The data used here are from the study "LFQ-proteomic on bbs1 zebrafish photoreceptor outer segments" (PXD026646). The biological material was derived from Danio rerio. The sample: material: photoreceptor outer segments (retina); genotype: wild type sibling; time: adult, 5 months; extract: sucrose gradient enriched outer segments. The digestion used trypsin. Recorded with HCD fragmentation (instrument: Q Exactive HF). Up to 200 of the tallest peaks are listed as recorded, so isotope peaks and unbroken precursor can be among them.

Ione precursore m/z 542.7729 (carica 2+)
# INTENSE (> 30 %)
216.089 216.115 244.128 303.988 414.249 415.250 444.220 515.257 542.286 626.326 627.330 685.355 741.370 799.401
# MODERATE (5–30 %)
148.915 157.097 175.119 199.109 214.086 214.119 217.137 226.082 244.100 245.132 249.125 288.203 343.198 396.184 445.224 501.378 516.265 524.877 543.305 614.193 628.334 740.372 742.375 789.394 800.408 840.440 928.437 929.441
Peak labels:
y1: 175.119
y4: 444.220
y5: 515.257
y7: 685.355
y8: 799.401
y9: 928.437
b2: 157.097
y5-H2O^2: 249.125
y4 iso1: 445.224
y8 iso1: 800.408
y9 iso1: 929.441
Match: GVENGLAGPDR
Confidence: 0.99
Modified residues: none | Elemental formula: C44H73N15O17 | Monoisotopic mass: 1083.5309 Da | Error: +0.3 ppm | Intensity explained: 32% | Bonds covered: 6 of 10 | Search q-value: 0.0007 | Source protein: Sodium/potassium/calcium exchanger 3 (slc24a3, A0A8N7T746) | Protein positions: 392-402 | Organism: Danio rerio | Precursor neutral mass: 1083.531 Da | Order not fixed by the main ion series: G1-V2, G5-L6, G8-D10
Likely co-fragmented peptide: SGVVNPDPAAR, 2+, precursor 541.78. Ions: b3 244.128, b4 343.198, y4 414.249, y6 626.326, y7 740.372